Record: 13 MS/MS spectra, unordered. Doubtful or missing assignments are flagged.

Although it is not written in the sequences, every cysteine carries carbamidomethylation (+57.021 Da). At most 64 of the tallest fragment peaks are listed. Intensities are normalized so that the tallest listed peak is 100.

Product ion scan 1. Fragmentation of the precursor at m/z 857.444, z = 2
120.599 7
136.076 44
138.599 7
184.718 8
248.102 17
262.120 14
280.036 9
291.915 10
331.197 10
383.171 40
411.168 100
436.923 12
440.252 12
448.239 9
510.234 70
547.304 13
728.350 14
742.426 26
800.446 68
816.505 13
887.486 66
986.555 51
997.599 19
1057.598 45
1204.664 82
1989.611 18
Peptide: [Carbamyl]-FGYVFAVSGPVVTAEK 90%
Chemical formula: C81H120N18O23 | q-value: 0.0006 | Source protein: H(+)-transporting two-sector ATPase (LOC113496116, A0A7E5VRS4)
Peak annotations: 136.076: Y immonium | 248.102: b2 | 383.171: a3 | 411.168: b3 | 448.239: y4 | 510.234: b4 | 547.304: y5 | 728.350: b6 | 800.446: y8 | 887.486: y9 | 986.555: y10 | 1057.598: y11 | 1204.664: y12

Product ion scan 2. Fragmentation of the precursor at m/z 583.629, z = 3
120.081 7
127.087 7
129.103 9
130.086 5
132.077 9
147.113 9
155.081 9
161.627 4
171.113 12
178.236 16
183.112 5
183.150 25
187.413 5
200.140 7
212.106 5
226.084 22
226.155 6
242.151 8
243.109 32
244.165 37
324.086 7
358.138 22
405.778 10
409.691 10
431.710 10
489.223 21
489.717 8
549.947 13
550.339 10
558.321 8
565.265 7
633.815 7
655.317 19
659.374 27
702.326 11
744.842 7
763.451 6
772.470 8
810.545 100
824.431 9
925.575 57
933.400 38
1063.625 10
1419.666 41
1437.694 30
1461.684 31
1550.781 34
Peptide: TPIQIVGDDLTVTNPK with a calcium ion in place of two protons (+37.947 Da) (unlocalised) 90%
Peak annotations: 129.103: y1-H2O | 130.086: y1-NH3 | 147.113: y1 | 171.113: a2 | 226.155: y2-H2O | 244.165: y2 | 549.947: y15^3 | 558.321: y5 | 655.317: y12^2 | 659.374: y6 | 772.470: y7 | 824.431: y15^2 | 1419.666: y13-H2O | 1437.694: y13 | 1550.781: y14

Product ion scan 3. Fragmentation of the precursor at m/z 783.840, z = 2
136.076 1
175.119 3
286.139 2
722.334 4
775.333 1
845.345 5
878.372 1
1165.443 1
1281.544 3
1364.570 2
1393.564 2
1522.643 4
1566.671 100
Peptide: VGEVTVDMMYGGMR with a sodium ion in place of a proton (+21.982 Da) (unlocalised) 40%
Peak annotations: 136.076: Y immonium | 175.119: y1 | 286.139: b3 | 722.334: b7 | 775.333: precursor-NH3^2 | 845.345: y7 | 1165.443: y10-NH3 | 1281.544: y11 | 1393.564: y12-NH3 | 1566.671: precursor

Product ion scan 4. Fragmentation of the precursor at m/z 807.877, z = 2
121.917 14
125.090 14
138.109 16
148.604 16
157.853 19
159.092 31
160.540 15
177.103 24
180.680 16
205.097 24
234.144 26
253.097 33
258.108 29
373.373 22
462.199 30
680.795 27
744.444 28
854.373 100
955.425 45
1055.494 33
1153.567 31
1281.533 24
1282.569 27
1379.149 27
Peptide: GFQEVVTPNMYN[Deamidated]SK 60% or GFQEVVTPN[Deamidated]MYNSK 30%
Same sequence; the site is what is uncertain.
Peak annotations under the best match: 177.103: a2 | 205.097: b2 | 234.144: y2 | 258.108: internal QE | 462.199: b4 | 854.373: y7 | 955.425: y8 | 1153.567: y10

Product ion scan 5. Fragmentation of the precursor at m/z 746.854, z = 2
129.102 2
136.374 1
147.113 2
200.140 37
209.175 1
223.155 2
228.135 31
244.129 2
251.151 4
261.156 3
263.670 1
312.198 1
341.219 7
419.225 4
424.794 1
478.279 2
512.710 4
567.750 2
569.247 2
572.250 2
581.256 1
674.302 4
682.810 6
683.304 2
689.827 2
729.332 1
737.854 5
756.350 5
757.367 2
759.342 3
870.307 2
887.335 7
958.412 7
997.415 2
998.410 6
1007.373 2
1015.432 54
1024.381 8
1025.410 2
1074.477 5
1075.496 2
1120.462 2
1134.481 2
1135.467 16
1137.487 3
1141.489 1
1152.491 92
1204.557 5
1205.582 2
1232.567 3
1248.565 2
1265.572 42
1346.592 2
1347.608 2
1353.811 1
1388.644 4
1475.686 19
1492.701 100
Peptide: NIIHGSDSVESANK + a sodium ion in place of a proton (+21.982 Da) (site open) 90%
Source protein: Nucleoside diphosphate kinase (LOC113492544, A0A7E5VC21)
Peak annotations: 129.102: y1-H2O | 147.113: y1 | 200.140: a2 | 223.155: internal IH-CO | 228.135: b2 | 244.129: y2-NH3 | 251.151: internal IH | 261.156: y2 | 341.219: b3 | 419.225: y4 | 478.279: b4 | 567.750: y11-H2O^2 | 572.250: b11-H2O^2 | 581.256: b11^2 | 689.827: y13^2 | 737.854: precursor-H2O^2 | 756.350: y7 | 958.412: y9 | 997.415: y10-H2O | 998.410: y10-NH3 | 1015.432: y10 | 1074.477: b10 | 1134.481: y11-H2O | 1135.467: y11-NH3 | 1152.491: y11 | 1204.557: a12 | 1232.567: b12 | 1265.572: y12 | 1346.592: b13 | 1492.701: precursor

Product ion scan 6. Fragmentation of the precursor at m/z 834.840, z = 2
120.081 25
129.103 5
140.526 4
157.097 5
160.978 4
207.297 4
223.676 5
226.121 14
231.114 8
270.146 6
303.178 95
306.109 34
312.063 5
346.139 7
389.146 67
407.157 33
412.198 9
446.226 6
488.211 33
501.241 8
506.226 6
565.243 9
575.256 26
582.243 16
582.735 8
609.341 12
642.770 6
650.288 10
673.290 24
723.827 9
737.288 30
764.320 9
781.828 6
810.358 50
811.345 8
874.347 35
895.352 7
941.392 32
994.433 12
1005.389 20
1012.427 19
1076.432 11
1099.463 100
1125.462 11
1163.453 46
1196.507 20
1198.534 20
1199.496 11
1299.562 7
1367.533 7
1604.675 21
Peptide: [Carbamyl]-DFTVSAMHGDM[Oxidation]DQR 80%
Peak annotations: 120.081: F immonium | 303.178: y2 | 306.109: b2 | 389.146: b3-H2O | 407.157: b3 | 488.211: b4-H2O | 501.241: y4-CH4SO | 506.226: b4 | 565.243: y4 | 673.290: y12-H2O^2 | 737.288: y6 | 874.347: y7 | 941.392: y8-CH4SO | 1005.389: y8 | 1012.427: y9-CH4SO | 1076.432: y9 | 1099.463: y10-CH4SO | 1163.453: y10 | 1198.534: y11-CH4SO

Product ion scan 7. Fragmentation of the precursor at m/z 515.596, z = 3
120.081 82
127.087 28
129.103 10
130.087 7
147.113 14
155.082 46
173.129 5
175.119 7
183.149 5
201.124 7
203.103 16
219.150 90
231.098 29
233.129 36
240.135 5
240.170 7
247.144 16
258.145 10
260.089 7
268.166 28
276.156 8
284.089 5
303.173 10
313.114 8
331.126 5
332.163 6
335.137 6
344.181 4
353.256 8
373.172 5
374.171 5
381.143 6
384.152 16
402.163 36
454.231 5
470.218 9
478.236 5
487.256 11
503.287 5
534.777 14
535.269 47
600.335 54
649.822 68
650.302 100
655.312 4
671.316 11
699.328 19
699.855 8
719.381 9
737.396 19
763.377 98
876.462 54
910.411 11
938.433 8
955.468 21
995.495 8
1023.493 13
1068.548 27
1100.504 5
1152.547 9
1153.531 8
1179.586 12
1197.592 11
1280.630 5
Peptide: FVTEIW[Dioxidation]HPNIEK 90%
Chemical formula: C72H105N17O21 | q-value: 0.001
Peak annotations: 120.081: F immonium | 129.103: y1-H2O | 130.087: y1-NH3 | 147.113: y1 | 219.150: a2 | 247.144: b2 | 258.145: y2-H2O | 276.156: y2 | 344.181: internal TEI | 454.231: internal PNIE | 478.236: y7^2 | 503.287: y4 | 534.777: y8^2 | 600.335: y5 | 649.822: y10^2 | 719.381: y6-H2O | 737.396: y6 | 938.433: y7-NH3 | 955.468: y7 | 1068.548: y8 | 1179.586: y9-H2O | 1197.592: y9 | 1280.630: y10-H2O

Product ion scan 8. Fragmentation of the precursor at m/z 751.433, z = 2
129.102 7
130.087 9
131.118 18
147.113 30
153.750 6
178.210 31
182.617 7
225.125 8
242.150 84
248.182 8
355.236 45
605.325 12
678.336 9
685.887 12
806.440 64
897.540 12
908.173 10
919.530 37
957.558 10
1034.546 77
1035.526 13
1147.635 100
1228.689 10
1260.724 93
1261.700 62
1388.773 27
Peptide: IQLLDLPGIIEGAK with a sodium ion in place of a proton (+21.982 Da); the site is not settled 90%
Peak annotations: 129.102: y1-H2O | 130.087: y1-NH3 | 147.113: y1 | 225.125: b2-NH3 | 242.150: b2 | 355.236: b3 | 685.887: y13-H2O^2 | 806.440: y8 | 919.530: y9 | 1034.546: y10 | 1147.635: y11 | 1260.724: y12 | 1388.773: y13

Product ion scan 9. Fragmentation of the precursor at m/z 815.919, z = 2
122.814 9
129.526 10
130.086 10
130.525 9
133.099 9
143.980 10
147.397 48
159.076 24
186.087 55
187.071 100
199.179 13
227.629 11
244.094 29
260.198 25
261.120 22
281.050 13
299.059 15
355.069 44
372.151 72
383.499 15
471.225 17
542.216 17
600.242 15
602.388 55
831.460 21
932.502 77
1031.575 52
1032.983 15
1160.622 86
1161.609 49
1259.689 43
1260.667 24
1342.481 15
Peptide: N[Deamidated]AGQVEVTNDGATILK 95%
Chemical formula: C68H115N19O27 | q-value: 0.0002 | Source protein: T-complex protein 1 subunit beta (LOC113508363, A0A7E5X1U5)
Peak annotations: 130.086: y1-NH3 | 159.076: a2 | 186.087: internal GQ | 187.071: b2 | 244.094: b3 | 260.198: y2 | 372.151: b4 | 471.225: b5 | 602.388: y6 | 831.460: y8 | 932.502: y9 | 1031.575: y10 | 1160.622: y11 | 1259.689: y12

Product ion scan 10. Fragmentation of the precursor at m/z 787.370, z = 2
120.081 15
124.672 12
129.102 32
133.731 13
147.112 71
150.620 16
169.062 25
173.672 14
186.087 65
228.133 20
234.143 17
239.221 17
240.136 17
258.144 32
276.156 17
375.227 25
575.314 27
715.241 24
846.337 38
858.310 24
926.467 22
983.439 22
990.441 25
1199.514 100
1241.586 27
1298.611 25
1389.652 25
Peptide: GQFSTDELVAEVEK with a sodium ion in place of a proton (+21.982 Da) (unlocalised) 40%
Peak annotations: 120.081: F immonium | 129.102: y1-H2O | 147.112: y1 | 169.062: b2-NH3 | 186.087: b2 | 258.144: y2-H2O | 276.156: y2 | 375.227: y3 | 575.314: y5 | 1199.514: b11 | 1241.586: y11 | 1298.611: b12

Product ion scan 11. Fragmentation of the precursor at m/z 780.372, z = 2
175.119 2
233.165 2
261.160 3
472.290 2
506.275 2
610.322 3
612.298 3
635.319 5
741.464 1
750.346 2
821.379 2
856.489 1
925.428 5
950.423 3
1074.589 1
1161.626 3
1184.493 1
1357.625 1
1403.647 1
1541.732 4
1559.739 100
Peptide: LFVLDEADEMLSR with a sodium ion in place of a proton (+21.982 Da) (unlocalised) 90%
Peak annotations: 175.119: y1 | 233.165: a2 | 261.160: b2 | 506.275: y4 | 610.322: b5 | 635.319: y5 | 750.346: y6 | 821.379: y7 | 925.428: b8 | 950.423: y8 | 1559.739: precursor

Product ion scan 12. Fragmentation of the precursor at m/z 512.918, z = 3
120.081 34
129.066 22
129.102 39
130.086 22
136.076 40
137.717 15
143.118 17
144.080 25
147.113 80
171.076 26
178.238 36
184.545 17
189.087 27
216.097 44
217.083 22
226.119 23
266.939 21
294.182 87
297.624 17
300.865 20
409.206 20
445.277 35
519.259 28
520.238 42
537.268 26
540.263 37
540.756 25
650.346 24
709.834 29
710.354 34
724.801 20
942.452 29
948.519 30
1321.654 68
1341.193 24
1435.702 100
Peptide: TNLEHEYIQN[Deamidated]FK 99%
Chemical formula: C69H101N17O23 | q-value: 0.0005
Peak annotations: 120.081: F immonium | 129.102: y1-H2O | 130.086: y1-NH3 | 136.076: Y immonium | 147.113: y1 | 216.097: b2 | 294.182: y2 | 409.206: y3 | 519.259: y4-H2O | 520.238: y4-NH3 | 537.268: y4 | 540.263: y8^2 | 650.346: y5 | 709.834: y11-NH3^2 | 942.452: y7 | 1321.654: y10 | 1435.702: y11

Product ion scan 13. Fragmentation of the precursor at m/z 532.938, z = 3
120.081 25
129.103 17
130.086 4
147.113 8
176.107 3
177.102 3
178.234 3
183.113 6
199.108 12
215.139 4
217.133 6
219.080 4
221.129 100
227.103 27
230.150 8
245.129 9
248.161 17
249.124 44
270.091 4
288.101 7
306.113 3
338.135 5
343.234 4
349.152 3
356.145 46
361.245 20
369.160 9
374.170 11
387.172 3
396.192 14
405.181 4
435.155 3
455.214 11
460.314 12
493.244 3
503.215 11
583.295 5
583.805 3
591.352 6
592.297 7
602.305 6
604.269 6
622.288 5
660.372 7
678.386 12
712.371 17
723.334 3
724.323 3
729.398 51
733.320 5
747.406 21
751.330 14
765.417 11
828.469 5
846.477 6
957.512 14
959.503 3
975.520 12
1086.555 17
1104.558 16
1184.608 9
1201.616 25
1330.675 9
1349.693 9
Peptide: TFFPEEVS[Dehydrated]SMVLTK 75% or TFFPEEVSS[Dehydrated]MVLTK 10%
Same sequence; the site is what is uncertain.
Peak annotations under the best match: 120.081: F immonium | 129.103: y1-H2O | 130.086: y1-NH3 | 147.113: y1 | 199.108: internal PE-CO | 215.139: internal LT | 217.133: internal FP-CO | 219.080: internal SM | 221.129: a2 | 227.103: internal PE | 230.150: y2-H2O | 245.129: internal FP | 248.161: y2 | 249.124: b2 | 270.091: internal S[Dehydrated]SM-H2O | 288.101: internal S[Dehydrated]SM | 338.135: internal PEE-H2O | 343.234: y3-H2O | 356.145: internal PEE | 361.245: y3 | 374.170: internal FPE | 387.172: internal VS[Dehydrated]SM | 396.192: b3 | 455.214: internal PEEV | 460.314: y4 | 493.244: b4 | 503.215: internal FPEE | 591.352: y5 | 622.288: b5 | 660.372: y6-H2O | 678.386: y6 | 723.334: a6 | 729.398: y7-H2O | 733.320: b6-H2O | 747.406: y7 | 751.330: b6 | 828.469: y8-H2O | 846.477: y8 | 957.512: y9-H2O | 975.520: y9 | 1086.555: y10-H2O | 1104.558: y10 | 1201.616: y11 | 1330.675: y12-H2O

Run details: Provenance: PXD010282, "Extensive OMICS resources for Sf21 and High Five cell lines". The study's record names Spodoptera frugiperda and Trichoplusia ni. The digesting enzyme was trypsin. The peak lists were processed by MaxQuant, which moves fragments of known charge to their 1+ m/z.